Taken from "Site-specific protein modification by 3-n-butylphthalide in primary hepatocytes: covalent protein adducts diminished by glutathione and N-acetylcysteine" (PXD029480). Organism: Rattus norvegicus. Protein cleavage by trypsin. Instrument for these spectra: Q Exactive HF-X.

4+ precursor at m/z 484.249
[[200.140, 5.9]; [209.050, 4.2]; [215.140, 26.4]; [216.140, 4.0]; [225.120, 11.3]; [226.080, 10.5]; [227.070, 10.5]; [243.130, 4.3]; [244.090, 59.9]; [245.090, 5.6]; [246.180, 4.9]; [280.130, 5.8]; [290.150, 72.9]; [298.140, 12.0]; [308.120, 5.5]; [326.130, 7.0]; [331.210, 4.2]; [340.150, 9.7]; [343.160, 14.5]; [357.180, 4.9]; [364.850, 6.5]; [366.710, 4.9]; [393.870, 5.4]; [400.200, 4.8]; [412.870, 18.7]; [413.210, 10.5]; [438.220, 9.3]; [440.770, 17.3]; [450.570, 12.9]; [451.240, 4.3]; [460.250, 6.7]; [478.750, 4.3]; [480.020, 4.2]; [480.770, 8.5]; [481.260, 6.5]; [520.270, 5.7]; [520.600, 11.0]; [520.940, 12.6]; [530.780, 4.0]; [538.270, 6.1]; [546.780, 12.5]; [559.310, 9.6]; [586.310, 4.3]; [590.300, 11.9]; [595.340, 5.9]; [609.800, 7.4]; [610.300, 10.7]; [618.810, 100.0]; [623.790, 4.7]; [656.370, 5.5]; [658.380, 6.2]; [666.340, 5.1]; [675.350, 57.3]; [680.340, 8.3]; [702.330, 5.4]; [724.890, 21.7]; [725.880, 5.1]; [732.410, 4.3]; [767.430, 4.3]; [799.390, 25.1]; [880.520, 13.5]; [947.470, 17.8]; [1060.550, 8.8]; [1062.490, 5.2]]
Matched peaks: 290.15 y2, 702.33 y6, 799.39 y7, 400.20 y7^2+, 546.78 y9^2+, 364.85 y9^3+, 590.30 y10^2+, 393.87 y10^3+, 618.81 y11^2+, 412.87 y11^3+, 675.35 y12^2+, 450.57 y12^3+, 724.89 y13^2+, 243.13 b2, 343.16 y6-NH3^2+, 538.27 y9-NH3^2+, 609.80 y11-H2O^2+, 610.30 y11-NH3^2+, 666.34 y12-H2O^2+, 225.12 b2-H2O, 340.15 b3-H2O, 215.14 a2, 438.22 GSHR internal
Peptide call: EIDQVIGSHRPPSLDDR
Estimated probability: 0.99
Elemental formula: C81H132N26O29
Calculated mass: 1932.9654 Da
Neutral mass: 1932.967 Da